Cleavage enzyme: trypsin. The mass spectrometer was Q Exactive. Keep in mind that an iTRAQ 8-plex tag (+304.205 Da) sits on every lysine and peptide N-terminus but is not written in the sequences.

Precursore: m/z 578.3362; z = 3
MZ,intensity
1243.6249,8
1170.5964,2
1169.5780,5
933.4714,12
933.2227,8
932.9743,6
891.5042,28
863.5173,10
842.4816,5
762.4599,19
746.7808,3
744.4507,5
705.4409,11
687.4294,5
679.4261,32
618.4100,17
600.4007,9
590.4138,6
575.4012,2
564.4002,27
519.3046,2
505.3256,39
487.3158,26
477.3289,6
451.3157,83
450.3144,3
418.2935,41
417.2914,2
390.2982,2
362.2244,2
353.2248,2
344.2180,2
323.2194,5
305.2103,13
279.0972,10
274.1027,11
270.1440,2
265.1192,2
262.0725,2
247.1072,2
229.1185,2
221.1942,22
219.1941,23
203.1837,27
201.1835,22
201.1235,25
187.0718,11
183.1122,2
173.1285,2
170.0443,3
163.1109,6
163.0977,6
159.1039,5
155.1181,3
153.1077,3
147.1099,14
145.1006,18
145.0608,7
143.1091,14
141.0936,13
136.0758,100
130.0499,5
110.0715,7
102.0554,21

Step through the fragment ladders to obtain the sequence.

The neutral mass calculated from the precursor m/z 578.3362 and charge 3+ is 1731.987 Da.

Take water plus a proton (19.018) as the start and read the y series from the C-terminus:
y1 451.3157: +432.2979 = K(+304.21)
y2 564.4002: +113.0845 = L/I
y3 679.4261: +115.0259 = tentatively D
y4 842.4816: +163.0555 = Y
Step from the final y ion to the whole peptide (MH+): 890.51 = an unresolved gap

b-ion ladder, read starting at the N-terminus, from a single proton (1.007):
b1 418.2935: +417.2862 = L/I with the terminal +304.21
b2 505.3256: +87.0321 = S
b3 618.4100: +113.0844 = L/I
b4 705.4409: +87.0309 = S
b5 762.4599: +57.0190 = G
b6 891.5042: +129.0443 = E

Reading, N- to C-terminus: LSLSGEY(115.0259 Da)LK (unresolved stretches are given as masses). Read L as L or I.

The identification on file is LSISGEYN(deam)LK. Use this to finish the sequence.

Gap 115.0259 -> N(deam) (115.027)
Calculated mass 1731.987 Da; observed 1731.987 Da.

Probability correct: 99%
Peak labels: 136.0758 = immonium Y, 451.3157 = y1, 418.2935 = b1, 505.3256 = b2, 679.4261 = y3, 891.5042 = b6, 564.4002 = y2, 487.3158 = b2-H2O, 201.1235 = int(SI), 102.0554 = immonium E, 762.4599 = b5, 618.4100 = b3, 305.2103 = whole tag, 187.0718 = int(GE), 274.1027 = int(SGE), 705.4409 = b4, 279.0972 = int(YN(deam)), 600.4007 = b3-H2O, 145.0608 = int(SG), 477.3289 = a2, 590.4138 = a3, 842.4816 = y4, 744.4507 = b5-H2O, 687.4294 = b4-H2O, 173.1285 = int(SI-CO), 390.2982 = a1, 183.1122 = int(SI-H2O), 229.1185 = int(N(deam)L)